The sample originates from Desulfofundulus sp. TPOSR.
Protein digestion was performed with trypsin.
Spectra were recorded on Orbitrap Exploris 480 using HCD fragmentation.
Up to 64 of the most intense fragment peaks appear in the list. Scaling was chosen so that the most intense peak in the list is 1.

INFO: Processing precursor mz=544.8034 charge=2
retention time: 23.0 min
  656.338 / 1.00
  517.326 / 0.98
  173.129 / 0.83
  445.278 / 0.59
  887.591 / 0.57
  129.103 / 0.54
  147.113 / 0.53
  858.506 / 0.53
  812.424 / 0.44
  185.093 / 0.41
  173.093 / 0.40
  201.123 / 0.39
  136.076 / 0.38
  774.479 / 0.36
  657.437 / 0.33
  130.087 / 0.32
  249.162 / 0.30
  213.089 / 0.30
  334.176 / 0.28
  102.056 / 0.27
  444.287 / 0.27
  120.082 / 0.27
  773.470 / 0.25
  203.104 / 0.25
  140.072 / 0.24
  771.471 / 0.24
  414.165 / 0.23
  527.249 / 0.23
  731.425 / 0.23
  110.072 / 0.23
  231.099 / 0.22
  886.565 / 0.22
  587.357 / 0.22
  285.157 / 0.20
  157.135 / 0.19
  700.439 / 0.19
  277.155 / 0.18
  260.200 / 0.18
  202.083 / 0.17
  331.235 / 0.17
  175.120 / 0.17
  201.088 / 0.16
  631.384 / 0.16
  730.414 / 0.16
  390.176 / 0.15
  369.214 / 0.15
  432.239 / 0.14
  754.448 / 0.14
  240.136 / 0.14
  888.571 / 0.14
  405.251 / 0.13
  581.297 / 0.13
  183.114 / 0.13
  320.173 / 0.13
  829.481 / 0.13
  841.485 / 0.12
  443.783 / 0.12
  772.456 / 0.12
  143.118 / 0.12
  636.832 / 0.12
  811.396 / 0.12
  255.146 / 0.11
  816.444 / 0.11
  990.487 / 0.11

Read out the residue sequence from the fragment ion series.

At charge 2+, a precursor m/z of 544.8034 gives a neutral mass of 1087.592 Da.

From the C-terminus, the y series, with water plus one proton (19.018) as its origin:
y1 147.113: +128.095 = K
y2 260.200: +113.087 = L/I
y3 331.235: +71.035 = A
y4 445.278: +114.043 = N
y6 657.437: +212.159 = a gap consistent with L/I + V
y7 771.471: +114.034 = N
y8 858.506: +87.035 = S
Subtract the last y ion from the whole peptide (MH+): 230.09 = a gap consistent with E + T, or M + V

That gives [gap 230.09]SN[gap 212.159]NALK; these steps do not settle the rest. L is written for L/I.

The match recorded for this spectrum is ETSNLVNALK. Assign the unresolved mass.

- ET: calculated 230.090, observed 230.09
- LV: calculated 212.152, observed 212.159
Calculated mass 1087.587 Da; observed 1087.592 Da.

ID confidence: 0.99
Annotation: [(102.06, "a1"), (129.10, "y1-H2O"), (130.09, "y1-NH3"), (147.11, "y1"), (203.10, "a2"), (213.09, "b2-H2O"), (231.10, "b2"), (260.20, "y2"), (285.16, "internal-VNA"), (331.24, "y3"), (414.17, "b4-H2O"), (445.28, "y4"), (527.25, "b5-H2O"), (657.44, "y6"), (754.45, "y7-NH3"), (771.47, "y7"), (811.40, "b8-H2O"), (841.49, "y8-NH3"), (858.51, "y8")]